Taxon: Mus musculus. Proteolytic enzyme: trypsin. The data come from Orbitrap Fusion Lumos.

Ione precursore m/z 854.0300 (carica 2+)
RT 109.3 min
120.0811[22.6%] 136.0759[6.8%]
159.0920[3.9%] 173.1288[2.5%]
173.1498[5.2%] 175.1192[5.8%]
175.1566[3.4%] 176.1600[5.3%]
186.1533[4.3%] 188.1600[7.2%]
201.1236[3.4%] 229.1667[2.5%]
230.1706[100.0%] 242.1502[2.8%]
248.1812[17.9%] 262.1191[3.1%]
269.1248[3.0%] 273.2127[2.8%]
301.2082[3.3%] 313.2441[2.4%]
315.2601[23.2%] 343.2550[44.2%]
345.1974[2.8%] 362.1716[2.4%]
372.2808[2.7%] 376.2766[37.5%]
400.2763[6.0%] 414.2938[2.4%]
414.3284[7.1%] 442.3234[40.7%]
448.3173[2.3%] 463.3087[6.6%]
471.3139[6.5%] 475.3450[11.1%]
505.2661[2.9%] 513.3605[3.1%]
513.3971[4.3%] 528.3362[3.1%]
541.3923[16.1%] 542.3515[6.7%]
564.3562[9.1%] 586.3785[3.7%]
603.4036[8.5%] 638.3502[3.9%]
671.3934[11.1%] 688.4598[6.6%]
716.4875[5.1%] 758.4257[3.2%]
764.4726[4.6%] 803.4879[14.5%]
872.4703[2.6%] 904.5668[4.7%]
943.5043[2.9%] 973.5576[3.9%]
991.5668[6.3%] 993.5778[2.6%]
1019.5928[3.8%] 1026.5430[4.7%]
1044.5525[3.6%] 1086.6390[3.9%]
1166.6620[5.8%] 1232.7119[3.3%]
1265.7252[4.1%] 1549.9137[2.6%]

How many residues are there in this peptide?
The peptide is 11 residues long.

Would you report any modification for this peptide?
Yes. The peptide carries the following: a TMT 6/10/11-plex tag on the N-terminus and a TMT 6/10/11-plex tag on K11.

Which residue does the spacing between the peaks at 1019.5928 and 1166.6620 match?
The step is 147.0692; phenylalanine (F) has residue mass 147.0684 and matches it.

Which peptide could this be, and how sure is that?
[+229.1629]-LVVFDTSLQVK[+229.1629] - firm

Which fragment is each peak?
- intact tag, 230.1706
- b1+, 343.2550
- b2+, 442.3234
- y1+, 376.2766
- a1+, 315.2601
- imm(F), 120.0811
- b3+, 541.3923
- b5+, 803.4879
- y2+, 475.3450
- y3+, 603.4036
- a2+, 414.3284
- b4+, 688.4598
- b7+, 991.5668
- y8+, 1166.6620
- y4+, 716.4875
- y6+, 904.5668
- a3+, 513.3971
- y9+, 1265.7252
- b8-H2O+, 1086.6390
- b7-H2O+, 973.5576
- y7+, 1019.5928
- y3-NH3+, 586.3785
- int(SL), 201.1236
- b9+, 1232.7119
- int(LQ), 242.1502
- int(SL-CO), 173.1288
- int(VFD), 362.1716

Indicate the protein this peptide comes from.
5'-AMP-activated protein kinase subunit gamma-1 (Prkag1, O54950), residues 47 to 57; number of other genes with the same peptide: 1.

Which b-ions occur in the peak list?
b1, b2, b3, b4, b5, b7 and b9.